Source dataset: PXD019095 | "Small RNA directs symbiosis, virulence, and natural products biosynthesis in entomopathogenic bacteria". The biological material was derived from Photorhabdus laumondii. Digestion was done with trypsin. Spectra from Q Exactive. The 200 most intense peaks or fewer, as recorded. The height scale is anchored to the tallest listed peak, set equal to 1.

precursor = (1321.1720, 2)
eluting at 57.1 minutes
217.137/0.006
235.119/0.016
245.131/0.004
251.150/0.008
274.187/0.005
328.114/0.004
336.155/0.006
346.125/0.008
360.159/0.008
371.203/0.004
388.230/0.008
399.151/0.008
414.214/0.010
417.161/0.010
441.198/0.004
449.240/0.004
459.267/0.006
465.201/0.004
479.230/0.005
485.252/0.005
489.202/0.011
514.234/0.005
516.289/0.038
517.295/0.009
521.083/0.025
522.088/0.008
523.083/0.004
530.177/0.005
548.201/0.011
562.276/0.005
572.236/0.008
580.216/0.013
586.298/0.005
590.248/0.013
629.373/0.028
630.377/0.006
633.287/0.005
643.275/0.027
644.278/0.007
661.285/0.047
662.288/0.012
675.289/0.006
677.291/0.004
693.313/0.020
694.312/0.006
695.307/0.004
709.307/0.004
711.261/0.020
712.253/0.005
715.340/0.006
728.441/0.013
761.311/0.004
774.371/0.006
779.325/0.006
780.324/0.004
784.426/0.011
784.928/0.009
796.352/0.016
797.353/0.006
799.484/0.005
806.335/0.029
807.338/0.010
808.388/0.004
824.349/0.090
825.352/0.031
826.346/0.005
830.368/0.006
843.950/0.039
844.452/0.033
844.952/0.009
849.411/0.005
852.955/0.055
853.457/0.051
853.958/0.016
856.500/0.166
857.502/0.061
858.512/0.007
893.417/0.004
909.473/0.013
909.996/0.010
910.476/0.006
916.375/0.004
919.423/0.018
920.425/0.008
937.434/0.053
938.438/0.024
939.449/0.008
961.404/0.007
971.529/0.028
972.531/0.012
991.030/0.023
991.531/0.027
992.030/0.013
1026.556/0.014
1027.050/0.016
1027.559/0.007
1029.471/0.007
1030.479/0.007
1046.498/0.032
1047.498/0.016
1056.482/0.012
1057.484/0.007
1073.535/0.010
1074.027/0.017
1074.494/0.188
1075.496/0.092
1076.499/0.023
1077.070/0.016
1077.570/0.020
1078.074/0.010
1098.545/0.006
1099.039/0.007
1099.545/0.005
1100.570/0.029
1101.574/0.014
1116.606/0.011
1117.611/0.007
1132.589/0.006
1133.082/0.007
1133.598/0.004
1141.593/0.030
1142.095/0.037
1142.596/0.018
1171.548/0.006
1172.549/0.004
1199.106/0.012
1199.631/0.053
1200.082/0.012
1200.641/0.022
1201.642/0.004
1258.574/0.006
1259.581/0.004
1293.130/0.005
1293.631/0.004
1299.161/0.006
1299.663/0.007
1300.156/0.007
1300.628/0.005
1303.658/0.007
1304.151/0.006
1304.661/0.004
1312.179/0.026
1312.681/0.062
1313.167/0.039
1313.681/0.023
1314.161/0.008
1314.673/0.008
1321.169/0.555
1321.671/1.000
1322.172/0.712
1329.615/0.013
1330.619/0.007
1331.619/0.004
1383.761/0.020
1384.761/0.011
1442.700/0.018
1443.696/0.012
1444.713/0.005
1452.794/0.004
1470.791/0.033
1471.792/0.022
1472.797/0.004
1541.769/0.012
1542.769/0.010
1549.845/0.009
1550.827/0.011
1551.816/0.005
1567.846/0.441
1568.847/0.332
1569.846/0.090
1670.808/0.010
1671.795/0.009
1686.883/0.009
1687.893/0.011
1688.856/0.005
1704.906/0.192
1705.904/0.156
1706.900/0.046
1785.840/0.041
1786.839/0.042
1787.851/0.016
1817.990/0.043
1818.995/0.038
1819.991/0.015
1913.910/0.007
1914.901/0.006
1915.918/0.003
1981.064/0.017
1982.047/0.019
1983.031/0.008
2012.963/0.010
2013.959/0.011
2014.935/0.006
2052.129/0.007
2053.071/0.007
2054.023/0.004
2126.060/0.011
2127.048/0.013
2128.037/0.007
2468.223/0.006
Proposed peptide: MIDETAYIHPSAIVEDGAVIGANVR (firm, 99%)
Modified residues: none; Calculated monoisotopic mass: 2640.3218 Da; Source protein: Acyl-[acyl-carrier-protein]--UDP-N-acetylglucosamine O-acyltransferase (lpxA, Q7N8N5); Residues: 1-25
Labelled peaks: y2 (274.187), y3 (388.230), y4 (459.267), y5 (516.289), y6 (629.373), y7 (728.441), y8 (799.484), y9 (856.500), y10 (971.529), y11 (1100.570), y12 (1199.631), y14 (1383.761), y15 (1470.791), y16 (1567.846), y16^2 (784.426), y17 (1704.906), y17^2 (852.955), y18 (1817.990), y19 (1981.064), y19^2 (991.030), y20^2 (1026.556), y21^2 (1077.070), y22^2 (1141.593), y23^2 (1199.106), b2 (245.131), b3 (360.159), b4 (489.202), b5 (590.248), b6 (661.285), b7 (824.349), b8 (937.434), b9 (1074.494), b10 (1171.548), b11 (1258.574), b12 (1329.615), b13 (1442.700), b14 (1541.769), b15 (1670.808), b16 (1785.840), b16^2 (893.417), b18 (1913.910), b19 (2012.963), b20 (2126.060), y3-NH3 (371.203), y15-H2O (1452.794), y16-H2O (1549.845), y16-NH3 (1550.827), y17-H2O (1686.883), y17-H2O^2 (843.950), y22-H2O^2 (1132.589), b5-H2O (572.236), b6-H2O (643.275), b7-H2O (806.335), b8-H2O (919.423), b9-H2O (1056.482), a2 (217.137), a6 (633.287), a7 (796.352), a9 (1046.498), precursor^2 (1321.169), internal-HP (235.119), internal-IH (251.150), internal-DET-H2O (328.114), internal-TAY (336.155), internal-DET (346.125), internal-YIH (414.214), internal-DETA (417.161), internal-TAYI (449.240), internal-ETAY (465.201), internal-AYIH (485.252), y5 isotope (517.295), y6 isotope (630.377), b6-H2O isotope (644.278), b6 isotope (662.288), y16^2 isotope (784.928), a7 isotope (797.353), b7-H2O isotope (807.338), b7 isotope (825.352), b7 2nd isotope (826.346), y17-H2O^2 isotope (844.452), y17-H2O^2 2nd isotope (844.952), y17^2 isotope (853.457), y17^2 2nd isotope (853.958), y9 isotope (857.502), y9 2nd isotope (858.512), b8-H2O isotope (920.425), b8 isotope (938.438), b8 2nd isotope (939.449), y10 isotope (972.531), y19^2 isotope (991.531), y19^2 2nd isotope (992.030), y20^2 isotope (1027.050), y20^2 2nd isotope (1027.559), a9 isotope (1047.498), b9-H2O isotope (1057.484), b9 isotope (1075.496), b9 2nd isotope (1076.499), y21^2 isotope (1077.570), y21^2 2nd isotope (1078.074), y11 isotope (1101.574), y22-H2O^2 isotope (1133.082), y22-H2O^2 2nd isotope (1133.598), y22^2 isotope (1142.095), y22^2 2nd isotope (1142.596), b10 isotope (1172.549), y12 isotope (1200.641), y12 2nd isotope (1201.642), b11 isotope (1259.581), precursor^2 isotope (1321.671), precursor^2 2nd isotope (1322.172), b12 isotope (1330.619), b12 2nd isotope (1331.619), y14 isotope (1384.761), b13 isotope (1443.696), b13 2nd isotope (1444.713), y15 isotope (1471.792), y15 2nd isotope (1472.797), b14 isotope (1542.769), y16-NH3 isotope (1551.816), y16 isotope (1568.847), y16 2nd isotope (1569.846), b15 isotope (1671.795), y17-H2O isotope (1687.893), y17 isotope (1705.904), y17 2nd isotope (1706.900), b16 isotope (1786.839), b16 2nd isotope (1787.851), y18 isotope (1818.995), y18 2nd isotope (1819.991), b18 isotope (1914.901), b18 2nd isotope (1915.918), y19 isotope (1982.047), y19 2nd isotope (1983.031), b19 isotope (2013.959), b19 2nd isotope (2014.935), b20 isotope (2127.048), b20 2nd isotope (2128.037)